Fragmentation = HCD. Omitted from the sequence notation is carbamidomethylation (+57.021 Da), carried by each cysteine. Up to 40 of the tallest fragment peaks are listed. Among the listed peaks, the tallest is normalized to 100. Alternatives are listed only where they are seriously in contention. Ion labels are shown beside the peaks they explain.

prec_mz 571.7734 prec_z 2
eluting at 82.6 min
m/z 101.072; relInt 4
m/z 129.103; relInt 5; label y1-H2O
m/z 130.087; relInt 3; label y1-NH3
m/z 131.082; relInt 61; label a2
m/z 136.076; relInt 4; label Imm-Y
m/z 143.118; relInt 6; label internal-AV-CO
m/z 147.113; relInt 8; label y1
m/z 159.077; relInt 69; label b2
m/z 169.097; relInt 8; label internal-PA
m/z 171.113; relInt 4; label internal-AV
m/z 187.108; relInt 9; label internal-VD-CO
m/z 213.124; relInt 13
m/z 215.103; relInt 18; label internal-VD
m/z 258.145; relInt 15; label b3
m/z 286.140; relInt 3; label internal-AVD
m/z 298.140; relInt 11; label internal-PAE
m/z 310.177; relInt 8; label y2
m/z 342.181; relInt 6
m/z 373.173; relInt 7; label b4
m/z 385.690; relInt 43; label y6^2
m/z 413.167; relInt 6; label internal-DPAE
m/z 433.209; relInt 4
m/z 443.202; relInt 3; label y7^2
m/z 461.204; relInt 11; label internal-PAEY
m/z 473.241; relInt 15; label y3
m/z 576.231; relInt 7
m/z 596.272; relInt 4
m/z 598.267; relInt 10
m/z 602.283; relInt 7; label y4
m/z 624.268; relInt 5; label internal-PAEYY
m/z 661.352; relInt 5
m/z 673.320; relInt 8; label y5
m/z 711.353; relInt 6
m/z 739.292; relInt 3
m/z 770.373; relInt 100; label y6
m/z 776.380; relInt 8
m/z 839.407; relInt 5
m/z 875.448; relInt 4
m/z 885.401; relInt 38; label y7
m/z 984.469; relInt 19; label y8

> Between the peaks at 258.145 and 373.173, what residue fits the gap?
Gap 115.028: aspartate (D), residue mass 115.027.

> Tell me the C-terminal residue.
Lysine, i.e. K.

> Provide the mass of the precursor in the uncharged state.
1141.532 Da. Working: subtract the proton mass 1.00728 from the m/z, then multiply by 2.

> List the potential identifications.
SAVDPAEYYK [0.99]

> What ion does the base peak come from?
The peak at m/z 770.373 is the ion y6, which here means the last 6 residues (PAEYYK), charge 1+.

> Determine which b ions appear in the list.
b2, b3 and b4.

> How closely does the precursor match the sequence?
The m/z calculates to 571.7719, so the error is +2.7 ppm.